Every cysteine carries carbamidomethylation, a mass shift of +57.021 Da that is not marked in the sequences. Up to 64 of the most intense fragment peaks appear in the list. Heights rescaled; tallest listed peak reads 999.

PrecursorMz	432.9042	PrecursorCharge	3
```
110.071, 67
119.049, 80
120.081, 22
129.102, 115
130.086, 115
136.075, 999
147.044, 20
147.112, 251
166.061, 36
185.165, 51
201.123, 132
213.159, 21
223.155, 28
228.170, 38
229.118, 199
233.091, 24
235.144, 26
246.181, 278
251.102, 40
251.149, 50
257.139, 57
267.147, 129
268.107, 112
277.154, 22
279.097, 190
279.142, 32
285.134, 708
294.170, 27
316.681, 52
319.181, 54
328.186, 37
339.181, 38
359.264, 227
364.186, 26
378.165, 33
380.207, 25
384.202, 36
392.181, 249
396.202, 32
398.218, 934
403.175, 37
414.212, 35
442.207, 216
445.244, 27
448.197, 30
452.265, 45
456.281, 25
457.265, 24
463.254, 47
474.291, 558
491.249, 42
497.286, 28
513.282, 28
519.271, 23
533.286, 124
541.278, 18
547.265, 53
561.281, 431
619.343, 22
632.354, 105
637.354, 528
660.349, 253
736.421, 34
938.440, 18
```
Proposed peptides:
* FHIYVYDLVK - 0.99
Modified residues: none
Elemental formula: C65H93N13O15
Theoretical neutral mass: 1295.6914 Da
Share of listed intensity explained: 86%
Backbone bonds with an ion: 8 of 9
Measured neutral mass: 1295.691 Da
Order taken from the database: F1-H2
Explained peaks: y_1 147.112, y_2 246.181, y_3 359.264, y_4 474.291, y_5 637.354, y_5(2+) 319.181, y_6 736.421, b_2 285.134, b_3 398.218, b_4 561.281, b_5 660.349, b_7 938.440, y_1-H2O 129.102, y_1-NH3 130.086, y_2-H2O 228.170, y_4-H2O 456.281, y_4-NH3 457.265, y_5-H2O 619.343, b_3-H2O 380.207, a_2 257.139, a_4 533.286, a_5 632.354, internal LV-CO 185.165, internal DL-CO 201.123, internal LV 213.159, internal HI-CO 223.155, internal DL 229.118, internal YD-CO 251.102, internal HI 251.149, internal IY 277.154, internal YD 279.097, internal DLV 328.186, internal VYD 378.165, internal YDL 392.181, internal HIY 414.212, internal VYDL 491.249, internal HIYV 513.282, immonium H 110.071, immonium F 120.081, immonium Y 136.075

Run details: The sample originates from Homo sapiens. Peptides were fragmented with HCD.